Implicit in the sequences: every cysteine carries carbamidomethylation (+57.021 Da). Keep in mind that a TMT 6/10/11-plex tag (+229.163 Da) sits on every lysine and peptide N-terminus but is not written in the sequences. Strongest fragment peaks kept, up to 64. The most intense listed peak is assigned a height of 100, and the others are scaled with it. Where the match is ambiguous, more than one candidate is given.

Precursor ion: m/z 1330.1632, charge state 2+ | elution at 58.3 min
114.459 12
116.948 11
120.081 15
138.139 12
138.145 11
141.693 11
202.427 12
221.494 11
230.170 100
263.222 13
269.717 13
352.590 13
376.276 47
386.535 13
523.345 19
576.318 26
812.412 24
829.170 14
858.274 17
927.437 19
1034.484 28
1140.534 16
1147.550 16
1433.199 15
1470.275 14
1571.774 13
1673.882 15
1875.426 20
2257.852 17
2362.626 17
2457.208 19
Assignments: 376.276 (y1), 523.345 (y2), 812.412 (y4), 927.437 (y5), 576.318 (b4), 1034.484 (b8), 1147.550 (b9), 120.081 (imm F), 230.170 (whole tag)
Match: TSGTVEDDLIIFPDDCEFK
Match confidence: highly likely
Alternative assignments: none close
Mods: only the fixed ones
Elemental formula: C112[13C]8H185N23[15N]2O40S
Calculated mass: 2658.3140 Da
Error: -0.8 ppm
Matched intensity: 49%
Backbone bonds with an ion: 7 of 18
Observed mass: 2658.312 Da

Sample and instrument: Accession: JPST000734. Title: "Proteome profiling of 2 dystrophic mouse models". Sample organism: Mus musculus. Recorded for this sample: strain: C57BL/6 background; material: tibialis anterior muscle; health: mixed: healthy and Duchenne muscular dystrophy models; multiplexed genotypes: wild type, mdx, mdx52 (3 mice each); fraction: IEF fraction 01. The proteins had been digested by trypsin. MS2 spectra: HCD, acquired on Q Exactive.